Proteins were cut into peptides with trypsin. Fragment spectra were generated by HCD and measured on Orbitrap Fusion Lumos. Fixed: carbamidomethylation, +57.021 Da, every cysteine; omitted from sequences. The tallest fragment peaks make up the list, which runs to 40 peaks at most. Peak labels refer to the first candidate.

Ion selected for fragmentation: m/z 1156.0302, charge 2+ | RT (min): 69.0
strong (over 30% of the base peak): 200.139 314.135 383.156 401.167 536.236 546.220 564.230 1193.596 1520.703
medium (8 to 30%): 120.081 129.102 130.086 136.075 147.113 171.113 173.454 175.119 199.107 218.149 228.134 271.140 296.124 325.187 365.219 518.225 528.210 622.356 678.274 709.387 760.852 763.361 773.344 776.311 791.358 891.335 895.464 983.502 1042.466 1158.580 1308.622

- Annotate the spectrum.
  imm. F (120.08); y1-H2O (129.10); y1-NH3 (130.09); imm. Y (136.08); y1 (147.11); PT-CO internal (171.11); PT internal (199.11); a2 (200.14); y2 (218.15); b2 (228.13); PTD-H2O internal (296.12); PTD internal (314.14); b3 (325.19); y3 (365.22); PTDS internal (401.17); PTDSY internal (564.23); y6 (622.36); y7 (709.39); y14++ (760.85); a7 (763.36); b7-H2O (773.34); b7 (791.36); y8 (895.46); y19++ (1042.47); y11 (1193.60); y12 (1308.62); y14 (1520.70)

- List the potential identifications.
  NLPTDSYPDDPNSWSGSLFAK, probability 0.99